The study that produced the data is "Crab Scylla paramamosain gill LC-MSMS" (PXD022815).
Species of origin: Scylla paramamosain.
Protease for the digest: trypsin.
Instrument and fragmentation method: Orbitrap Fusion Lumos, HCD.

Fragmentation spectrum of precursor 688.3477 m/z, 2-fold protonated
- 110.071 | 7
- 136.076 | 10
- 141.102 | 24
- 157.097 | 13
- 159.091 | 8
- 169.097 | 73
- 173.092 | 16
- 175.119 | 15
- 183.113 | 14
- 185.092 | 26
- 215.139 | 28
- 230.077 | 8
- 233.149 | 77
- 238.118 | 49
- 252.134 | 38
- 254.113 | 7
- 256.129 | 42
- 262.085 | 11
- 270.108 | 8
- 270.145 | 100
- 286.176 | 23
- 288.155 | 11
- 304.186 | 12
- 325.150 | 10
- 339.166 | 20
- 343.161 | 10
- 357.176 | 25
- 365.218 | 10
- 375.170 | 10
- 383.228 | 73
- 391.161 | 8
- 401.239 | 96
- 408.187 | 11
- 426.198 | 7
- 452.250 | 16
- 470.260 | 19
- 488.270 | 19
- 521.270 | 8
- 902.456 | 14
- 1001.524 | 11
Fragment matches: 175.12 y1; 902.46 y8; 1001.52 y9; 262.09 b2; 375.17 b3
Likeliest peptide: M[Oxidation]NLVVDEGVEVR
Est. probability: 45%
Next best: anything else (55%)
Neutral mass: 1374.681 Da